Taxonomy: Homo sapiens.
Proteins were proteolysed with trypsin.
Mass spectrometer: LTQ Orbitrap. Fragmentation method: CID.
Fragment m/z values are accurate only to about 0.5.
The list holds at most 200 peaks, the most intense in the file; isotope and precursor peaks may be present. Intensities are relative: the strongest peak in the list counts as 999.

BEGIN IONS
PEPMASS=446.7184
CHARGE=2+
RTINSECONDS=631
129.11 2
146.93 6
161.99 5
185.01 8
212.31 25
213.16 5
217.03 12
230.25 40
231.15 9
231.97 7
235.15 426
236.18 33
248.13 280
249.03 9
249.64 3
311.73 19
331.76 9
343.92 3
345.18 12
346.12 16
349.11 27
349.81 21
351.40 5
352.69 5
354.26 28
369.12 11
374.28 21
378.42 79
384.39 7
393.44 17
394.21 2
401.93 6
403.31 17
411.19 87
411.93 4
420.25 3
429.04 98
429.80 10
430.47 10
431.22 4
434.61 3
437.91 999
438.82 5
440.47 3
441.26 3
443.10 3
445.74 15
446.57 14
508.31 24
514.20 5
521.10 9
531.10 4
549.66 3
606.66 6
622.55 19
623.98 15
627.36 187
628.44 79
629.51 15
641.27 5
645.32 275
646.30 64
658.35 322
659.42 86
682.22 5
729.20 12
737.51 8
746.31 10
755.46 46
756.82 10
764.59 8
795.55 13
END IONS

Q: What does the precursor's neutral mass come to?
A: The value is 891.422 Da, the product of (m/z − 1.00728) and 2.

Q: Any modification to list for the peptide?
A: Modifications to report: none.

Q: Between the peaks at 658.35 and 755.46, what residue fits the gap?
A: Measured gap 97.11 versus residue mass 97.05: a match to proline (P).

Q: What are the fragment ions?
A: 248.13: y2, 658.35: y6, 755.46: y7, 378.42: y7²⁺, 235.15: b2, 645.32: b6, 230.25: y2-H2O, 354.26: b3-H2O, 627.36: b6-H2O, 437.91: precursor-H2O²⁺, 628.44: b6-H2O+i, 646.30: b6+i, 659.42: y6+i

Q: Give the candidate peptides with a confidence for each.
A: HPHTGDTK, very likely

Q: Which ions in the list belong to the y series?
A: y2, y6 and y7.